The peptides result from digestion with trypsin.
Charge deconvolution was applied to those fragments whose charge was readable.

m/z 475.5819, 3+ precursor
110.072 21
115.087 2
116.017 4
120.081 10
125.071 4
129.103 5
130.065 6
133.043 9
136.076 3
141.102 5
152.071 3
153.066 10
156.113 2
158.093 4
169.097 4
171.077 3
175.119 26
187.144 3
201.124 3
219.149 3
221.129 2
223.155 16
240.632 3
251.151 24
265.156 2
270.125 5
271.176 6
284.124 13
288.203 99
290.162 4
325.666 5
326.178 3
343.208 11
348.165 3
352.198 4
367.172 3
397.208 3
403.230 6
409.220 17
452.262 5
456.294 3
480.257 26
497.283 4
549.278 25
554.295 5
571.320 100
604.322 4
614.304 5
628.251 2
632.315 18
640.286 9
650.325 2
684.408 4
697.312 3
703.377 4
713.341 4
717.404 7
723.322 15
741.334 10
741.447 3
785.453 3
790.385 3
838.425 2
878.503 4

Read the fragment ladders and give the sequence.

Given a precursor m/z of 475.5819 and a charge of 3+, the neutral mass equals 1423.724 Da.

Starting from water plus a proton (19.018), the y series reads from the C-terminus:
y1 175.119: +156.101 = R
y2 288.203: +113.084 = L/I
y3 403.230: +115.027 = D
y5 571.320: +168.090 = a gap that may be A + P (this step gives no order)
y6 684.408: +113.088 = L/I
y7 785.453: +101.045 = T
Subtract the last y ion from the whole peptide (MH+): 639.28 = an open gap

The b ladder begins at 1.007 (a proton) and is read from the N-terminus:
b2 251.151: +250.144 = a gap that may be H + L/I (this step gives no order)
b3 352.198: +101.047 = T
b4 409.220: +57.022 = G
b5 480.257: +71.037 = A
b6 640.286: +160.029 = C(+57.02)
b7 741.334: +101.048 = T

So far the sequence reads (250.144 Da)TGAC(+57.02)TL(168.090 Da)DLR, with masses in place of the unread parts. Leu and Ile weigh the same, so both are written L.

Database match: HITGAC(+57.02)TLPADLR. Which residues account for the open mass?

250.144 = HI (calculated 250.143)
168.090 = PA (calculated 168.090)
Whole peptide: calculated 1423.724 Da, measured 1423.724.

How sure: 99%
Peak annotations:
ion	m/z
Imm-H	110.072
Imm-C(cam)	133.043
internal PA-CO	141.102
y1-NH3	158.093
internal PA	169.097
y1	175.119
a2	223.155
b5++	240.632
b2	251.151
y2-NH3	271.176
internal PAD	284.124
y2	288.203
b3	352.198
internal LPAD	397.208
y3	403.230
b4	409.220
a5	452.262
b5	480.257
y5-NH3	554.295
y5	571.320
b6	640.286
y6	684.408
a7	713.341
b7-H2O	723.322
b7	741.334
y7	785.453